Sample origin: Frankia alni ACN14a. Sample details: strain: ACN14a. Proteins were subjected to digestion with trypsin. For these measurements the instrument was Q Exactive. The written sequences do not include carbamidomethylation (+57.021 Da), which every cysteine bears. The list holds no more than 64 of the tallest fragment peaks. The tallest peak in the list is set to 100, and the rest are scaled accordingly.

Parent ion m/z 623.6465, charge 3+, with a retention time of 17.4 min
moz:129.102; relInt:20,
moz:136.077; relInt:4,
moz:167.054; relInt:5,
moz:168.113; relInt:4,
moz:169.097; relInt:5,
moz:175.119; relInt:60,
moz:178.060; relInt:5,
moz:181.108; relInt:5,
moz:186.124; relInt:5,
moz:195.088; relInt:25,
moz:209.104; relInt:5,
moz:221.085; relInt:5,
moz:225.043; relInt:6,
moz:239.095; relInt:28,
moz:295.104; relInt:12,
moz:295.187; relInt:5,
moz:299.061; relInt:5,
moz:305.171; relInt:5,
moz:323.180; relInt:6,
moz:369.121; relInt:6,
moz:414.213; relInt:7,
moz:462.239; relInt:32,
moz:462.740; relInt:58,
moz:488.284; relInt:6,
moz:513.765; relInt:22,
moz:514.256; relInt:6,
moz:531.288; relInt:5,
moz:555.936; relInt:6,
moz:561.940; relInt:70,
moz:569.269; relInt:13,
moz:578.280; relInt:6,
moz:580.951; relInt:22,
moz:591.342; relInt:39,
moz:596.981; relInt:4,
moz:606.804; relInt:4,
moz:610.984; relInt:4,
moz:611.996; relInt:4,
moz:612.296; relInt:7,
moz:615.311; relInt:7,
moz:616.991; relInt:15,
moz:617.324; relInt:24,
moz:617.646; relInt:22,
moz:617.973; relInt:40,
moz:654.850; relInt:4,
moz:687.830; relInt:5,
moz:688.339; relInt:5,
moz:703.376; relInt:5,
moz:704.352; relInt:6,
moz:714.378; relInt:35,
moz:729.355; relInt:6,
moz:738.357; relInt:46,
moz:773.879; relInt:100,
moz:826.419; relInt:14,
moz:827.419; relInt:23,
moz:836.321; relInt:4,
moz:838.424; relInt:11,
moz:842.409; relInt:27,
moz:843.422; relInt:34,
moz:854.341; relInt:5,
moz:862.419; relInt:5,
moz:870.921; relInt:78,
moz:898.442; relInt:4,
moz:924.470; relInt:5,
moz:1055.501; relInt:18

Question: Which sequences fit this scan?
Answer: KGHATYRPDEPELAER
Match probability: 99%

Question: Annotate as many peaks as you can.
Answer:
| m/z | ion |
|---|---|
| 175.12 | y1 |
| 488.28 | y4 |
| 617.32 | y5 |
| 714.38 | y6 |
| 843.42 | y7 |
| 1055.50 | y9 |
| 687.83 | y11²⁺ |
| 738.36 | y12²⁺ |
| 773.88 | y13²⁺ |
| 842.41 | y14²⁺ |
| 561.94 | y14³⁺ |
| 870.92 | y15²⁺ |
| 580.95 | y15³⁺ |
| 186.12 | b2 |
| 323.18 | b3 |
| 513.77 | b9²⁺ |
| 578.28 | b10²⁺ |
| 729.36 | y12-H2O²⁺ |
| 168.11 | b2-H2O |
| 169.10 | b2-NH3 |
| 305.17 | b3-H2O |
| 295.19 | a3 |
| 617.65 | p-H2O³⁺ |
| 617.97 | p-NH3³⁺ |
| 181.11 | internal HA-CO |
| 195.09 | internal GH |
| 209.10 | internal HA |
| 136.08 | immonium Y |